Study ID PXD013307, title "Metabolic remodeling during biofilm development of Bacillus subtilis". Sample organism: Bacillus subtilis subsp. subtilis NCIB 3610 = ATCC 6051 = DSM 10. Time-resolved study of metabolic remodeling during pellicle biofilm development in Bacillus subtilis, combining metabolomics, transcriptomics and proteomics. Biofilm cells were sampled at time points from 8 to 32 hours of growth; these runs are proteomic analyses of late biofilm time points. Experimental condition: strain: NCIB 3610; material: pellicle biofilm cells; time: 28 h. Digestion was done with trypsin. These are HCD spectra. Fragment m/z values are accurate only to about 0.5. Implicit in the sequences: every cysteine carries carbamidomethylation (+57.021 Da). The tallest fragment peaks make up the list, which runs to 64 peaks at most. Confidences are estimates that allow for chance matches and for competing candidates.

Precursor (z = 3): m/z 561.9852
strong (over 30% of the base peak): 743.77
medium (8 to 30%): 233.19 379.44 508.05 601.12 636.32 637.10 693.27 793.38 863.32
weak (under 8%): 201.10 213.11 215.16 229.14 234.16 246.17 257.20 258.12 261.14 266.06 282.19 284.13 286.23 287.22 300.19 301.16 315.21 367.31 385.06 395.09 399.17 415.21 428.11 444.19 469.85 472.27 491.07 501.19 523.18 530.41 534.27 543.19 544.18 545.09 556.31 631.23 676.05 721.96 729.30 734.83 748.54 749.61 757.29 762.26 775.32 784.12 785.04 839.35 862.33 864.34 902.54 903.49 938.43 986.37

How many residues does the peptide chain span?
Residue count: 16.

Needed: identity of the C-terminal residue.
Arginine (R)

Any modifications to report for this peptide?
No, there is none to report.

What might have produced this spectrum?
VVTLAGEAADRELIAR
Est. probability: 0.99

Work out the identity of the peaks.
246.17 is y2 | 379.44 is y6++ | 508.05 is y9++ | 636.32 is y12++ | 693.27 is y13++ | 743.77 is y14++ | 793.38 is y15++ | 300.19 is b3 | 229.14 is y2-NH3 | 282.19 is b3-H2O | 601.12 is y11++ or y5

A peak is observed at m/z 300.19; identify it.
It is b3 at m/z 300.19: the first 3 residues (VVT), charge 1+.

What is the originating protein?
Plipastatin synthase subunit D (ppsD, P94459), residues 2792 to 2807.

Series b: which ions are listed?
b3.